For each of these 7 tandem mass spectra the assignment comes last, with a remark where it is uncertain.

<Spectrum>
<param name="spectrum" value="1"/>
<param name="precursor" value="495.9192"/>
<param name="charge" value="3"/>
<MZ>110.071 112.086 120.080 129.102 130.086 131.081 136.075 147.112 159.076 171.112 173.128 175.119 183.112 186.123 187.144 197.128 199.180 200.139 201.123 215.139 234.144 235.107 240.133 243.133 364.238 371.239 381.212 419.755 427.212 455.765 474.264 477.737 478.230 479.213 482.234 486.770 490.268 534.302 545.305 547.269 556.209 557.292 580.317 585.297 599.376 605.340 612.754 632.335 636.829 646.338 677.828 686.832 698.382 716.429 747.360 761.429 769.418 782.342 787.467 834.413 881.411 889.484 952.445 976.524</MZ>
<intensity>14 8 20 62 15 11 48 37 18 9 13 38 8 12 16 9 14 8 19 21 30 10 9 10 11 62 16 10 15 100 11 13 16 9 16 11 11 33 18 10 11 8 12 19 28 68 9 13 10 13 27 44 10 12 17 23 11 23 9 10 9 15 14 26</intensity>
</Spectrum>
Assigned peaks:
mz,ion
175.119,y1 +R
371.239,y3 +PV
186.123,y3++
534.302,y4 +Y
605.340,y5 +A
761.429,y7 +GV
889.484,y8 +Q
976.524,y9 +S
557.292,y10++ +H
686.832,y13++ +SGS(+27.99)
201.123,b2 +LS
782.342,b8
881.411,b9 +V
952.445,b10 +A
677.828,y13-H2O++
183.112,b2-H2O
240.133,b3-H2O
173.128,a2
171.112,VA internal
197.128,PV internal
235.107,AY internal
110.071,Imm-H
112.086,Imm-R-NH3
136.075,Imm-Y
Plausible peptides: {"LSGS(+27.99)HSQGVAYPVR": 0.85}
Elemental formula: C64H100N20O21
Precursor error: -1.0 ppm
Cleavages seen: 11 of 13

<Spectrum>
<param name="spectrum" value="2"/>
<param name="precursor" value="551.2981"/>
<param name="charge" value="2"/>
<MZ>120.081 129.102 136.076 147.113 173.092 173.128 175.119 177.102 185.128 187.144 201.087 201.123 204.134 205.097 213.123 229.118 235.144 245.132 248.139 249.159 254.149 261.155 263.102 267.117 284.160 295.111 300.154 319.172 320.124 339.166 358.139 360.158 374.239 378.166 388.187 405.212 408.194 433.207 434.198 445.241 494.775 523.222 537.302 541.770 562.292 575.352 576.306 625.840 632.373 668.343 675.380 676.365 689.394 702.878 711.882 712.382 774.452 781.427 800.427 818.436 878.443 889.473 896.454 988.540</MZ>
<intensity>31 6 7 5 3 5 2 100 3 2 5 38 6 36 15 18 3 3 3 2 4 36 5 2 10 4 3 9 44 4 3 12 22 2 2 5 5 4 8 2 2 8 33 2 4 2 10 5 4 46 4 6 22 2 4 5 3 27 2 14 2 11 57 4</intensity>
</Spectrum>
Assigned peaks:
mz,ion
175.119,y1 +R
575.352,y5
632.373,y6 +G
689.394,y7 +G
818.436,y8 +E
889.473,y9 +A
445.241,y9++
213.123,b2 +(+27.99)-AL
284.160,b3 +A
800.427,y8-H2O
185.128,a2
Plausible peptides: {"(+27.99)-ALAEGGSILSR": 0.35}

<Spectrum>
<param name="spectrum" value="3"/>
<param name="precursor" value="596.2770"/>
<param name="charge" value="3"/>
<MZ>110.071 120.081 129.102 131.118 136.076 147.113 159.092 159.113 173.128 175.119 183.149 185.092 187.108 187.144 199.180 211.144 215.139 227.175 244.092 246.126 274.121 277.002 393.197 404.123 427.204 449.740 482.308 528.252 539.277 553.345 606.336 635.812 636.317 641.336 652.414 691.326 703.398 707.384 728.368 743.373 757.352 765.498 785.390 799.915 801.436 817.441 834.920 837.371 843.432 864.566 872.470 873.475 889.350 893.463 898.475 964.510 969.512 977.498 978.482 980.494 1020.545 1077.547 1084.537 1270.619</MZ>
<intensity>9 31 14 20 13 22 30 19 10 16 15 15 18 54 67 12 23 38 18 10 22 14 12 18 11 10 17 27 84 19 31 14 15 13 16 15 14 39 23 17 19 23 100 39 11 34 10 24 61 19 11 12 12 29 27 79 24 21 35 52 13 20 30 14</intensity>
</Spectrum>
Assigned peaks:
mz,ion
175.119,y1 +R
427.204,y3 +HS(+27.99)
528.252,y4 +T
641.336,y5 +L
728.368,y6 +S
785.390,y7 +G
393.197,y7++
898.475,y8 +L
449.740,y8++
969.512,y9 +A
1084.537,y10 +D
1270.619,y11 +W
635.812,y11++
757.352,y13++ +DQ
837.371,y14++ +C(+57.02)
274.121,b2 +IC(+57.02)
889.350,b7
691.326,y12-NH3++
246.126,a2
404.123,C(+57.02)DQ internal
110.071,Imm-H
159.092,Imm-W
636.317,y11++ iso1
Plausible peptides: {"IC(+57.02)DQWDALGSLTHS(+27.99)R": 0.85}
Elemental formula: C75H115N23O26S
Precursor error: -0.7 ppm
Cleavages seen: 12 of 14
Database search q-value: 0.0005

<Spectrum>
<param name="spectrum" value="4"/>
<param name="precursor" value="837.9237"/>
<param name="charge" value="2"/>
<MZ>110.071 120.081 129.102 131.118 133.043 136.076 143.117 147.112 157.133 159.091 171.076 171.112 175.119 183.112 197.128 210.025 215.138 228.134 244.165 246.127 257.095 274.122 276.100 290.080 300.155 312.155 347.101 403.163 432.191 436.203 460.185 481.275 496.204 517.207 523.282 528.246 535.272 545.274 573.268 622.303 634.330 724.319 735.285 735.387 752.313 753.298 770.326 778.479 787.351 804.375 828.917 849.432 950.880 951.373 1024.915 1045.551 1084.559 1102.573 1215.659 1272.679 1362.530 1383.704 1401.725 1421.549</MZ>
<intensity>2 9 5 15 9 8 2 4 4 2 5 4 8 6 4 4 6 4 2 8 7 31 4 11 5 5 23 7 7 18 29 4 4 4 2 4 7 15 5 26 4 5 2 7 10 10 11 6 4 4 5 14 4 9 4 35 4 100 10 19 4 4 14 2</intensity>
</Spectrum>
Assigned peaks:
mz,ion
147.112,y1 +K
436.203,y4 +SS(+27.99)S
535.272,y5 +V
622.303,y6 +S
735.387,y7 +I
849.432,y8 +N
1045.551,y10 +PV
523.282,y10++
1102.573,y11 +G
1215.659,y12 +I
1272.679,y13 +G
1401.725,y14 +E
274.122,b2 +LC(+57.02)
403.163,b3 +E
460.185,b4 +G
573.268,b5 +I
129.102,y1-H2O
1084.559,y11-H2O
1383.704,y14-H2O
246.127,a2
432.191,a4
545.274,a5
828.917,parent-H2O++
143.117,GI-CO internal
171.112,GI internal
197.128,PV internal
228.134,NI internal
290.080,C(+57.02)E internal
300.155,EGI internal
347.101,C(+57.02)EG internal
133.043,Imm-C(cam)
Plausible peptides: {"LC(+57.02)EGIGPVNISVSS(+27.99)SK": 0.30, "LC(+57.02)EGIGPVNISVSSS(+27.99)K": 0.30, "LC(+57.02)EGIGPVNISVS(+27.99)SSK": 0.30}

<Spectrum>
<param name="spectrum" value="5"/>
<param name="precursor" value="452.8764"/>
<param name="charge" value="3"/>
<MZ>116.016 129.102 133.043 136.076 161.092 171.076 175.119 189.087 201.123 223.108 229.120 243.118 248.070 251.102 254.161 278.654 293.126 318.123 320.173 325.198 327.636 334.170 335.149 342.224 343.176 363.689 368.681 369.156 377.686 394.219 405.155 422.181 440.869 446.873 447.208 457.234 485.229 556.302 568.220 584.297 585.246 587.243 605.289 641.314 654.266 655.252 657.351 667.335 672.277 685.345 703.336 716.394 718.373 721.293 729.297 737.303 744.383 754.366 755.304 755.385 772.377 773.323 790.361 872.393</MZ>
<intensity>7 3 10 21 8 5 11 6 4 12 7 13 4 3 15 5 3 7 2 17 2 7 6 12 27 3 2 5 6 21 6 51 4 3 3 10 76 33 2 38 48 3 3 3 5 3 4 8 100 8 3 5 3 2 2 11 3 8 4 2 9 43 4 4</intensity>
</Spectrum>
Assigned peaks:
mz,ion
175.119,y1 +R
335.149,y2 +C(+57.02)
422.181,y3 +S
585.246,y4 +Y
293.126,y4++
672.277,y5 +S
773.323,y6 +T
872.393,y7 +V
254.161,b2 +RP
325.198,b3 +A
485.229,b4 +C(+57.02)
243.118,b4++
584.297,b5 +V
685.345,b6 +T
343.176,b6++
772.377,b7 +S
318.123,y2-NH3
405.155,y3-NH3
568.220,y4-NH3
654.266,y5-H2O
655.252,y5-NH3
327.636,y5-H2O++
667.335,b6-H2O
334.170,b6-H2O++
754.366,b7-H2O
377.686,b7-H2O++
457.234,a4
556.302,a5
657.351,a6
744.383,a7
446.873,parent-H2O+++
161.092,TS-CO internal
171.076,TS-H2O internal
189.087,TS internal
201.123,VT internal
223.108,SY-CO internal
248.070,SC(+57.02) internal
251.102,SY internal
133.043,Imm-C(cam)
136.076,Imm-Y
447.208,parent-H2O+++ iso1
Plausible peptides: {"RPAC(+57.02)VTSYSC(+57.02)R": 0.99}
Elemental formula: C54H89N19O18S2
Precursor error: -0.1 ppm
Cleavages seen: 9 of 10
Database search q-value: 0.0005

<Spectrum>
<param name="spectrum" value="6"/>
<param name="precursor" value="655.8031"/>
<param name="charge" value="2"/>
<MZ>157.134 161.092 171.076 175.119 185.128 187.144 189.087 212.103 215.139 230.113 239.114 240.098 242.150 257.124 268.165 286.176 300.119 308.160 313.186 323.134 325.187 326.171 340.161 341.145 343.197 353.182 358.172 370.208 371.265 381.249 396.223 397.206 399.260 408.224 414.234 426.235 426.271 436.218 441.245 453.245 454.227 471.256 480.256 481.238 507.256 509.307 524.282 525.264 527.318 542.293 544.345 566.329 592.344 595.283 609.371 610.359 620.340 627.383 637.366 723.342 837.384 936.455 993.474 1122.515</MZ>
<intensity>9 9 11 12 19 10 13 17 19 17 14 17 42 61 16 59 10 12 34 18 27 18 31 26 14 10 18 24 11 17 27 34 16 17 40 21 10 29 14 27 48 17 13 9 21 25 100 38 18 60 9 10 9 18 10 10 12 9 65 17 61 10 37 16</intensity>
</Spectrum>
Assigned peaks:
mz,ion
175.119,y1 +R
480.256,y4 +TFG
595.283,y5 +D
723.342,y6 +Q
837.384,y7 +N
936.455,y8 +V
993.474,y9 +G
1122.515,y10 +E
189.087,b2 +TS
171.076,b2-H2O
300.119,b3-H2O
161.092,a2
Plausible peptides: {"TSEGVNQDTFGR": 0.99}
Elemental formula: C53H83N17O22
Precursor error: +1.4 ppm
Cleavages seen: 8 of 11
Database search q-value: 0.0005

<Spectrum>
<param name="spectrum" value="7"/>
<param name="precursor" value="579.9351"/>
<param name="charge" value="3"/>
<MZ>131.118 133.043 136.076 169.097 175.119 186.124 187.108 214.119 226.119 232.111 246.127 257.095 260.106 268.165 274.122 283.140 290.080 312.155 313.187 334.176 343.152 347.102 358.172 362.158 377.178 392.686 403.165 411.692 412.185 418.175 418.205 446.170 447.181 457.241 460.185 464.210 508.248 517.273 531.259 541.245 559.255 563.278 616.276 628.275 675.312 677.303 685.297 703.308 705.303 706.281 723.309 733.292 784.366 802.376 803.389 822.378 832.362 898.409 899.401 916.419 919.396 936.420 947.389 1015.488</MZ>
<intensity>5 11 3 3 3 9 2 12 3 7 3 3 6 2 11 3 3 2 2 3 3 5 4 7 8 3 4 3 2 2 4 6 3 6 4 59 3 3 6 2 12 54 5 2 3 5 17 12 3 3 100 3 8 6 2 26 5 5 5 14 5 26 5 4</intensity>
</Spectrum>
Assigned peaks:
mz,ion
175.119,y1 +R
377.178,y3 +SS(+27.99)
464.210,y4 +S
563.278,y5 +V
723.309,y6 +C(+57.02)
362.158,y6++
822.378,y7 +V
411.692,y7++
936.420,y8 +N
274.122,b2 +LC(+57.02)
403.165,b3 +E
460.185,b4 +G
559.255,b5 +V
616.276,b6 +G
703.308,b7 +S
802.376,b8 +V
916.419,b9 +N
1015.488,b10 +V
447.181,y4-NH3
705.303,y6-H2O
706.281,y6-NH3
919.396,y8-NH3
541.245,b5-H2O
685.297,b7-H2O
784.366,b8-H2O
898.409,b9-H2O
246.127,a2
531.259,a5
675.312,a7
169.097,SV-H2O internal
186.124,VN-CO internal
187.108,SV internal
214.119,VN internal
232.111,VC(+57.02)-CO internal
260.106,VC(+57.02) internal
290.080,C(+57.02)E internal
313.187,VNV internal
347.102,C(+57.02)EG internal
358.172,GSVN internal
446.170,C(+57.02)EGV internal
133.043,Imm-C(cam)
Plausible peptides: {"LC(+57.02)EGVGSVNVC(+57.02)VSSS(+27.99)R": 0.45, "LC(+57.02)EGVGSVNVC(+57.02)VSS(+27.99)SR": 0.45}

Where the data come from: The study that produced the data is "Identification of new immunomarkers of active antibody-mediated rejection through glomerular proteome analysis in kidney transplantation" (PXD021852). Sampled organism(s): Homo sapiens. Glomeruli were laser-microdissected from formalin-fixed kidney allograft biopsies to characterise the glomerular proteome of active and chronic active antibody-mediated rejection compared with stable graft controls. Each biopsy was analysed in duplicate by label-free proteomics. The proteins underwent trypsin digestion. Instrument | Orbitrap Fusion Lumos.